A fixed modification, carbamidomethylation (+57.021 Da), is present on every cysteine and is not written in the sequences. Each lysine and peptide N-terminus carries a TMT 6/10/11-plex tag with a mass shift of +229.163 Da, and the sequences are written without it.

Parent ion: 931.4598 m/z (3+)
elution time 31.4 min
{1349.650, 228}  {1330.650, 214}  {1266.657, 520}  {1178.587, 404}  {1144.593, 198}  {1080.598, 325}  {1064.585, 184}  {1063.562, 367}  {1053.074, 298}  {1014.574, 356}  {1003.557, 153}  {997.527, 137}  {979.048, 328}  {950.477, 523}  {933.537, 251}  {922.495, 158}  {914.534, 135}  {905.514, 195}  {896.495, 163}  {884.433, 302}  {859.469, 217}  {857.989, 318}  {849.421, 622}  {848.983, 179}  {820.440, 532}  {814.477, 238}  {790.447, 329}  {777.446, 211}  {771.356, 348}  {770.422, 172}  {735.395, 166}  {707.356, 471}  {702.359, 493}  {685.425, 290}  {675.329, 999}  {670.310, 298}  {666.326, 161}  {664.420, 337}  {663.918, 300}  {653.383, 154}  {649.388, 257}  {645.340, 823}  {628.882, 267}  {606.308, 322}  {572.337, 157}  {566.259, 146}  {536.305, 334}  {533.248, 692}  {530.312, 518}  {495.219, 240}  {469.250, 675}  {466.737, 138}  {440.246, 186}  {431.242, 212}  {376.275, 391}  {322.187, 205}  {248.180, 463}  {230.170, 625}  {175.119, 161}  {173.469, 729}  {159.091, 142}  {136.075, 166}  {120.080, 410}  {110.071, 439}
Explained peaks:
| m/z | ion |
|---|---|
| 175.119 | y1 |
| 533.248 | y4 |
| 670.310 | y5 |
| 771.356 | y6 |
| 884.433 | y7 |
| 997.527 | y8 |
| 1144.593 | y9 |
| 1330.650 | y11 |
| 431.242 | b3 |
| 530.312 | b4 |
| 645.340 | b5 |
| 702.359 | b6 |
| 849.421 | b7 |
| 950.477 | b8 |
| 1063.562 | b9 |
| 1178.587 | b10 |
| 1349.650 | b12 |
| 469.250 | y4-CH4SO |
| 606.308 | y5-CH4SO |
| 707.356 | y6-CH4SO |
| 820.440 | y7-CH4SO |
| 1080.598 | y9-CH4SO |
| 1266.657 | y11-CH4SO |
| 110.071 | imm(H) |
| 120.080 | imm(F) |
| 230.170 | cleaved tag |
Putative peptide: GGSVN[Deamidated]GFTLDNGLGEFILTHPNM[Oxidation]R
Confidence: 90%
Formula: C119[13C]4H191N32[15N]O39S | Calculated monoisotopic mass: 2791.3802 Da | Precursor mass error: -8.1 ppm | Matched intensity: 52% | Cleavages seen: 17 of 23 | Measured neutral mass: 2791.358 Da | Residues the ladder does not order: G1-S3, N11-G12, G14-E15, P21-M23

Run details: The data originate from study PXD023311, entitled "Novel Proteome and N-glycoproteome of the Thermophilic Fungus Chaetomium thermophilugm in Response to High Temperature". Biological source: Thermochaetoides thermophila. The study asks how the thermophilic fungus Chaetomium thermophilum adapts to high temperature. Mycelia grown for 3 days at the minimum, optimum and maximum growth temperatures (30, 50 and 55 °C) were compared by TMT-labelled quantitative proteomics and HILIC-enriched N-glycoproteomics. Conditions of this sample: strain: CGMCC 3.17990; material: mycelium; medium: CCM medium; time: 3 days growth; temperature: 30, 50 and 55 °C mixed in one TMT set; fraction: 5. Protein cleavage by trypsin. Spectra were recorded on Q Exactive Plus using HCD fragmentation.